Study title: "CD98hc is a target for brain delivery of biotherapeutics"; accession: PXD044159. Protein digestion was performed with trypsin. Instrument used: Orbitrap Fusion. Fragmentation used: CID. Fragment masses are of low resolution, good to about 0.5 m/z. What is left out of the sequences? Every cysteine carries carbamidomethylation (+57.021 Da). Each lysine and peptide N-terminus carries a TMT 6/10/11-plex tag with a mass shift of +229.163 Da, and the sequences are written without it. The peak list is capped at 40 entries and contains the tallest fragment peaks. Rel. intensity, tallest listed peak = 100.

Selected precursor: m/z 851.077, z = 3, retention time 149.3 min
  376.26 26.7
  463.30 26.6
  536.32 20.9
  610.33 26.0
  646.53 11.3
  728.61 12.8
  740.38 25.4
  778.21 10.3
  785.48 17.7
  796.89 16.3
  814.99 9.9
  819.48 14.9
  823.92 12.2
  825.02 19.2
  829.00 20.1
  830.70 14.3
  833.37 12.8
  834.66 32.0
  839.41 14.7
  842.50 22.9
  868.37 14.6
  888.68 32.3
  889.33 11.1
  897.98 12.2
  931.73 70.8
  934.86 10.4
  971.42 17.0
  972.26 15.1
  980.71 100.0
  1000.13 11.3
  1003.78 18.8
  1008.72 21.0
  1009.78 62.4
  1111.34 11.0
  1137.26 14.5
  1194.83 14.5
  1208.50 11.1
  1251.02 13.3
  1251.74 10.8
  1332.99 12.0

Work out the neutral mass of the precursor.
2550.209 Da, the result of (m/z minus 1.00728) times 3.

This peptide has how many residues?
The peptide has 17 residues.

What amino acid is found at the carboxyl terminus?
Residue: lysine (K).

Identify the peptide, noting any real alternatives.
WYWTGDVATMNEQGFCK, 99%

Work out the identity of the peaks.
376.26: y1
536.32: y2
740.38: y4
868.37: y5
814.99: y12^2+
1208.50: b8
778.21: b11^2+
842.50: b12^2+
934.86: b14^2+
1008.72: b15^2+
834.66: y13-H2O^2+
646.53: b9-H2O^2+
833.37: b12-H2O^2+

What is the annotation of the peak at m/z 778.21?
You are looking at b11^2+ at m/z 778.21, which corresponds to the first 11 residues (WYWTGDVATMN), charge 2+.

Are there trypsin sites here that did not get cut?
None were missed.

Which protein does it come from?
Medium-chain acyl-CoA ligase ACSF2, mitochondrial (ACSF2, Q96CM8), residues 488 to 504.

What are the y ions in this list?
y1, y2, y4, y5 and y12.